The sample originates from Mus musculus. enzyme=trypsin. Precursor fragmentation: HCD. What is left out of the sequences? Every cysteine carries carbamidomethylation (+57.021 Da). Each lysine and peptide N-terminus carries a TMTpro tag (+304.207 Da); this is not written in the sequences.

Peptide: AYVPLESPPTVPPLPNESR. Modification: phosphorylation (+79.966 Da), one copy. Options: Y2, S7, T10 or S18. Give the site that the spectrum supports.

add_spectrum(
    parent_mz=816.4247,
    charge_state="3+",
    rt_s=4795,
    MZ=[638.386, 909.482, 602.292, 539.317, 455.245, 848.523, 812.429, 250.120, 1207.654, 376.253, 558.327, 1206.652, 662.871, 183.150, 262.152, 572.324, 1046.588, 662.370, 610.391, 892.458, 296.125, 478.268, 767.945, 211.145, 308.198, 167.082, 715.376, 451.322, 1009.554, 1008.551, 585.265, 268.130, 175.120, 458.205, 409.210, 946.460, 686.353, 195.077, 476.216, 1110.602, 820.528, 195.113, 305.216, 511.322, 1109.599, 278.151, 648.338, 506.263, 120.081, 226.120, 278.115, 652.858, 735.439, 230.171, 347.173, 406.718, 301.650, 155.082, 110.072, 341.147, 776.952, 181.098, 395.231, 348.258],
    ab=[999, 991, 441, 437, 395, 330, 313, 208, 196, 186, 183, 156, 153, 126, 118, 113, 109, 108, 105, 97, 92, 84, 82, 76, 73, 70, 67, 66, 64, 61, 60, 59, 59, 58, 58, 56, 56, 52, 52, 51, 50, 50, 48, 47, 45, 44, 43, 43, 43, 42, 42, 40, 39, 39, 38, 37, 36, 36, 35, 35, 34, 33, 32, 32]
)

The location is S7: AYVPLES[Phospho]PPTVPPLPNESR. Looking at y10 at 1109.599 and y11 at 1206.652, the match is with S7, not with T10. S7 fits b2 at 539.317, b3 at 638.386 and b5 at 848.523; the alternative, Y2, fails to. On the basis of y8^2 at 455.245, y5 at 602.292 and y8 at 909.482, the site that fits is S7, not S18.

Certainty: 99%
Matched peaks: 175.120 y1; 183.150 int PL-28; 195.113 int PP; 211.145 int PL; 262.152 y2; 301.650 y5^2; 305.216 tag ion; 308.198 int PPL; 341.147 int PNE; 348.258 a1; 376.253 b1; 395.231 int PPTV; 406.718 y7^2; 455.245 y8^2; 511.322 a2; 539.317 b2; 585.265 y5-17; 602.292 y5; 610.391 a3; 638.386 b3; 648.338 int PPLPNE; 715.376 y6; 735.439 b4; 812.429 y7; 820.528 a5; 848.523 b5; 892.458 y8-17; 909.482 y8; 946.460 y17-17^2; 1008.551 y9; 1009.554 y9 isotope; 1046.588 b7-98; 1109.599 y10; 1110.602 y10 isotope; 1206.652 y11; 1207.654 y11 isotope